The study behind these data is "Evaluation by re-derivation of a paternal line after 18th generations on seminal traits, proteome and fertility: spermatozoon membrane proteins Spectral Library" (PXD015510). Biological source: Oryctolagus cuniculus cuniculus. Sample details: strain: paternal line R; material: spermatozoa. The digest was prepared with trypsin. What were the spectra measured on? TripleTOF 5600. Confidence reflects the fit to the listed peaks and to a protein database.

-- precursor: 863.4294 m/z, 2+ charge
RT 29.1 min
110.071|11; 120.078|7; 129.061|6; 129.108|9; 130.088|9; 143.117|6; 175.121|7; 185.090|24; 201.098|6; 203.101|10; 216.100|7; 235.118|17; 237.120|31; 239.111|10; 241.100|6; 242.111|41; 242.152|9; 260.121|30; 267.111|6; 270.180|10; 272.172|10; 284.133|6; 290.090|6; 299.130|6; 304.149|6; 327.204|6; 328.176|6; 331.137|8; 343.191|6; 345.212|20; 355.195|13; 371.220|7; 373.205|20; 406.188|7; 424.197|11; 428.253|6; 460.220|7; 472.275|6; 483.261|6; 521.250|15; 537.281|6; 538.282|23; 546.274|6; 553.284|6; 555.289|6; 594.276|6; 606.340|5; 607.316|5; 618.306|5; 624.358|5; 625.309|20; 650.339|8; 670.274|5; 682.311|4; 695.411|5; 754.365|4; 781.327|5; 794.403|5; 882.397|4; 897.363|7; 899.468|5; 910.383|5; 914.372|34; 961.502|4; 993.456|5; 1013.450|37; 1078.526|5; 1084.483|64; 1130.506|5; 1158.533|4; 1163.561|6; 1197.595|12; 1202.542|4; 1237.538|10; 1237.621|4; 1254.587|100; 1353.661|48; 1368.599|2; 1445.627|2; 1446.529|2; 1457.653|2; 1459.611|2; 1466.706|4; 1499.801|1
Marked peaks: 1254.587 [y11], 1084.483 [y9], 1353.661 [y12], 242.111 [b3-H2O], 1013.450 [y8], 914.372 [y7], 260.121 [b3], 185.090 [b2-H2O], 538.282 [y4], 373.205 [b4], 345.212 [a4], 625.309 [y5], 235.118 [int. PH], 521.250 [y4-NH3], 355.195 [b4-H2O], 110.071 [immonium H], 424.197 [y3-NH3], 270.180 [int. GLV], 203.101 [b2], 239.111 [int. HE-CO], 242.152 [int. GLA], 175.121 [y1], 897.363 [y7-NH3], 267.111 [int. HE], 327.204 [int. GLVG], 472.275 [b5], 695.411 [b8-H2O]
Rank 1: TTGLVGLAVC[Carbamidomethyl]ESPHER 99%
Modified residues: carbamidomethylation on C10
Monoisotopic mass: 1724.8516 Da
Mass error: -4.2 ppm
Share of listed intensity explained: 63%
Bond coverage: 10 of 15
From protein: NADH dehydrogenase [ubiquinone] 1 alpha subcomplex subunit 5 (NDUFA5, A0A5F9C8N4)
Protein positions: 34-49
Taxon: Oryctolagus cuniculus
Neutral mass: 1724.844 Da
Order not shown by the fragments: G6-L7, C10-E11, P13-E15